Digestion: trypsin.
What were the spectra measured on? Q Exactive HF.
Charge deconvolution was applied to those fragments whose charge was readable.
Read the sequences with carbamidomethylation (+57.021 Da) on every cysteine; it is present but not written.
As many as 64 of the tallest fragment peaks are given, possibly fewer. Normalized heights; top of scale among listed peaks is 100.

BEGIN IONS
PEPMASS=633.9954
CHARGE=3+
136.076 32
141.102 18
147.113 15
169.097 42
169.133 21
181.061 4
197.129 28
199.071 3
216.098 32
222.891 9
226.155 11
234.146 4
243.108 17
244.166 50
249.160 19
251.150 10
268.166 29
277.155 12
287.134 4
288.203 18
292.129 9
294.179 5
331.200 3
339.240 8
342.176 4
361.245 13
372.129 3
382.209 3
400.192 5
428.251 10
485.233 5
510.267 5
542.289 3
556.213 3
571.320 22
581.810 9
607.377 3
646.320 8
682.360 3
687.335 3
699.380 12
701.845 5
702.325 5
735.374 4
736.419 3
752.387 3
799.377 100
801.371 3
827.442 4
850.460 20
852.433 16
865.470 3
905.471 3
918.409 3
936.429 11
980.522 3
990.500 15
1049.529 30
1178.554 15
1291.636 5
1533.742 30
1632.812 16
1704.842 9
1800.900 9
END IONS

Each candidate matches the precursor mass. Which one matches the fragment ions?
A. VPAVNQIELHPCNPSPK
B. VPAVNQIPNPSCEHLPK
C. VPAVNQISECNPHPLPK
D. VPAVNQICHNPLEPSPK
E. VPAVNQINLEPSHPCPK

VPAVNQIELHPCNPSPK, option A.

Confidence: secure
Assigned peaks: y7 799.377, y2 244.166, int PA 169.097, y9 1049.529, y13 1533.742, b3 268.166, b2 197.129, a2 169.133, int PA-CO 141.102, int NQ 243.108, y15^2+ 852.433, y14 1632.812, y10 1178.554, y1 147.113, y2-H2O 226.155, y8 936.429, y4 428.251, int LH 251.150, y16 1800.900, y11^2+ 646.320, y11 1291.636, int PAVNQ 510.267, y7^2+ 400.192, y12-NH3^2+ 701.845, y6 702.325, int NQIE 485.233, int VNQ 342.176, int PAVN 382.209, y8-H2O 918.409, y3 331.200, y5 542.289